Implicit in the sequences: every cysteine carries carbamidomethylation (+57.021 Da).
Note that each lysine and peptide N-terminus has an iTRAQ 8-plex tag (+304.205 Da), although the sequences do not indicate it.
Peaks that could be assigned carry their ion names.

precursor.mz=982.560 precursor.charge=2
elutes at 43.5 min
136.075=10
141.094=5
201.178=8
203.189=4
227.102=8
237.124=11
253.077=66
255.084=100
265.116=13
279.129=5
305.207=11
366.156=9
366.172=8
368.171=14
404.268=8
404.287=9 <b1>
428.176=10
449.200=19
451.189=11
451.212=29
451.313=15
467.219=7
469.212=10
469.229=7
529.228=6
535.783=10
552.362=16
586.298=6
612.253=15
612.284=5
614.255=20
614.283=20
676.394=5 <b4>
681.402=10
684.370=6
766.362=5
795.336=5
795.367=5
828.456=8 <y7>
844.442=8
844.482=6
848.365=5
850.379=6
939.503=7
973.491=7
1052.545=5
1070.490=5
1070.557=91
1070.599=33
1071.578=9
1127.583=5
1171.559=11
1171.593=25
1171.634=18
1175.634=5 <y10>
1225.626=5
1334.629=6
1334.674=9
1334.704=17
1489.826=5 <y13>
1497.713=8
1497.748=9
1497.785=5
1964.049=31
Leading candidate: VASNIFSIPLTNVER
Estimated probability: 0.90
Alternatives: none found
Molecular formula: C81[13C]7H146N23[15N]O26; Calculated monoisotopic mass: 1963.1045 Da; Intensity explained: 4%; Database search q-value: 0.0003

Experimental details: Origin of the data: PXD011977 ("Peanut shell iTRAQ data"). The sample derives from Arachis hypogaea. Sample conditions: run type: fraction series; material: shell; extract: high-pH reversed-phase peptide fraction; itraq channels: mixed treatment conditions. Enzyme used for proteolysis: trypsin. Data were collected on TripleTOF 5600.